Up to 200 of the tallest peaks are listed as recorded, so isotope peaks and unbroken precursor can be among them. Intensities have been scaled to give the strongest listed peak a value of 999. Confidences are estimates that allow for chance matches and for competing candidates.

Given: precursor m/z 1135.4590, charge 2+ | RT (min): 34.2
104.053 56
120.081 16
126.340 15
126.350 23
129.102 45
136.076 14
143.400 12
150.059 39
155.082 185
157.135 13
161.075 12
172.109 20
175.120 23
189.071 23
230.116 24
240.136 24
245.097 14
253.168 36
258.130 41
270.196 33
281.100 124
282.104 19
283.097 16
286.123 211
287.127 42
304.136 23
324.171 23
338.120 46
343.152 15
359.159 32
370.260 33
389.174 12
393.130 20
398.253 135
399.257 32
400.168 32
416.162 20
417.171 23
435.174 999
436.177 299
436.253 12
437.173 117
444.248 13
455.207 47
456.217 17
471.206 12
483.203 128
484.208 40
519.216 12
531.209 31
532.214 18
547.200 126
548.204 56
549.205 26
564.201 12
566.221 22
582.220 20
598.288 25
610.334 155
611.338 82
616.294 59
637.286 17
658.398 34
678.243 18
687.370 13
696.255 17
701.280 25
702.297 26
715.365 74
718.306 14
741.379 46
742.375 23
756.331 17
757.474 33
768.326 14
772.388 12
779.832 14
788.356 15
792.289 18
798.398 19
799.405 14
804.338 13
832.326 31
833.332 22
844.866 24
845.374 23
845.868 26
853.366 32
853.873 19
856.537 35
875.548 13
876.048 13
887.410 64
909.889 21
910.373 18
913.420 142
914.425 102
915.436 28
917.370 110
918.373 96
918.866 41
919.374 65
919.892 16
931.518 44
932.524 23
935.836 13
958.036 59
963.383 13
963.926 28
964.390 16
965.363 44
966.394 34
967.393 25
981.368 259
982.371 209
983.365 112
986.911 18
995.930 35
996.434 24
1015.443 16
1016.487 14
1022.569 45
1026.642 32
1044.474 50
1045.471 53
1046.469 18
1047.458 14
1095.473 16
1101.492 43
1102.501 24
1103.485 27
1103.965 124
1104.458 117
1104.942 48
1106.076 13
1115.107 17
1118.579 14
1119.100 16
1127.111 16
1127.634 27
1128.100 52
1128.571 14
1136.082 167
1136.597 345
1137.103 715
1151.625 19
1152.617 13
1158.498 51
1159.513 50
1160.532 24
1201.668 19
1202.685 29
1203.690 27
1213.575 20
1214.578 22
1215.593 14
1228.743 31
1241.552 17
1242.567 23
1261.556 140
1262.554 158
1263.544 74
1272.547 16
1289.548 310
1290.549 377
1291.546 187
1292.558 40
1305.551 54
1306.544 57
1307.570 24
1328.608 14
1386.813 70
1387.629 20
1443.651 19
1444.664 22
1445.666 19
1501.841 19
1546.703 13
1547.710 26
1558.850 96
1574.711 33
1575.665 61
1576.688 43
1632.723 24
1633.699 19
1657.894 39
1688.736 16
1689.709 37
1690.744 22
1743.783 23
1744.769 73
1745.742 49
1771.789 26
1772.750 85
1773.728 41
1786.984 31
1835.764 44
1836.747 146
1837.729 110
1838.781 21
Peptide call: LRGAPDMGDMGGMPGM(ox)GGMPGMM - likely; else LRGAPDMGDMGGMPGMGGM(ox)PGMM - long shot
The doubt is over which residue is modified.
Observed mass: 2268.903 Da
Interpreted peaks (first sequence):
mz,ion
104.053,immonium M
150.059,y1
253.168,b2-NH3
270.196,b2
281.100,y2
282.104,y2 isotope
286.123,int(GMP)
287.127,int(GMP) isotope
338.120,y3
370.260,a4
393.130,int(M(ox)GGM)
398.253,b4
399.257,b4 isotope
416.162,int(PGM(ox)GG)
435.174,y4
436.177,y4 isotope
547.200,int(PGM(ox)GGM)
548.204,int(PGM(ox)GGM) isotope
549.205,int(PGM(ox)GGM) 2nd isotope
566.221,y5
610.334,b6
611.338,b6 isotope
741.379,b7
742.375,b7 isotope
798.398,b8
799.405,b8 isotope
913.420,b9
914.425,b9 isotope
915.436,b9 2nd isotope
917.370,y10-CH4SO
918.373,y10-CH4SO isotope
919.374,y10-CH4SO 2nd isotope
981.368,y10
982.371,y10 isotope
986.911,b21-NH3²⁺
1044.474,b10
1045.471,b10 isotope
1046.469,b10 2nd isotope
1101.492,b11
1102.501,b11 isotope
1158.498,b12
1261.556,a13
1262.554,a13 isotope
1289.548,b13
1290.549,b13 isotope
1291.546,b13 2nd isotope
1292.558,b13 3rd isotope
1443.651,b15
1444.664,b15 isotope
1445.666,b15 2nd isotope
1835.764,b19

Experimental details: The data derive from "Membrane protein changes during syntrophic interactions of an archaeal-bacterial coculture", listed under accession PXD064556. Species in the dataset: Nitratidesulfovibrio vulgaris str. Hildenborough and Methanococcus maripaludis S2. Conditions of this sample: treatment: monoculture; material: whole cells; medium: CCMA medium, anaerobic, 37 °C; time: stationary phase. The protease used was trypsin. Which instrument and fragmentation? Orbitrap Exploris 480 and HCD.